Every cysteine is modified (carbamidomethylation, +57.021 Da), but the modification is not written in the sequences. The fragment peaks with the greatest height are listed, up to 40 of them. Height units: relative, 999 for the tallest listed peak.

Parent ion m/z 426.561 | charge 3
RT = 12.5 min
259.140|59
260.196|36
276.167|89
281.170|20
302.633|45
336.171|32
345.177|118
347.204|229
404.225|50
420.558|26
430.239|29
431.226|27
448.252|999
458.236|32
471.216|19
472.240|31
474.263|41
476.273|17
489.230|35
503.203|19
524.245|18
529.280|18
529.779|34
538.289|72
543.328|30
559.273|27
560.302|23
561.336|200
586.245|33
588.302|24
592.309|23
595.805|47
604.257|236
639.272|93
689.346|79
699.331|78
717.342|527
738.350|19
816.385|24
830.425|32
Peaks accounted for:
y2-NH3: 259.140
y2: 276.167
y5²⁺: 281.170
b6²⁺: 302.633
y3: 347.204
precursor-H2O³⁺: 420.558
y4-H2O: 430.239
y4-NH3: 431.226
y4: 448.252
b5-H2O: 471.216
int(KDDI): 472.240
b5: 489.230
y5-H2O: 543.328
y10²⁺: 560.302
y5: 561.336
b6-H2O: 586.245
b6: 604.257
a7: 689.346
b7-H2O: 699.331
b7: 717.342
b8: 830.425
First choice: TGSKDDIITATR - very strong
Modifications: none
Theoretical neutral mass: 1276.6623 Da
Share of listed intensity explained: 79%
Backbone bonds with an ion: 7 of 11
From protein: Uncharacterized protein (MXAN_6152, Q1CZ90)
Position in protein: 201-212
Organism: Myxococcus xanthus
Precursor neutral mass: 1276.661 Da
Stretches of unproven order: T1-G2, S3-D5, T11-R12

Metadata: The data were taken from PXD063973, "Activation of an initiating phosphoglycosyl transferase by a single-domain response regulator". Sample organism: Myxococcus xanthus DK 1622. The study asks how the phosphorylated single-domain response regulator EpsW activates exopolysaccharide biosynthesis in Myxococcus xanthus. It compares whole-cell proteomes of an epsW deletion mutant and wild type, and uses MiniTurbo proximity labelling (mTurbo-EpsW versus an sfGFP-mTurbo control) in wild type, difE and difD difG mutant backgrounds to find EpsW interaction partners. The sample: strain: DK1622 background; material: cells. Digestion of the proteins employed trypsin. The instrument was Orbitrap Exploris 480, and the fragmentation method was HCD.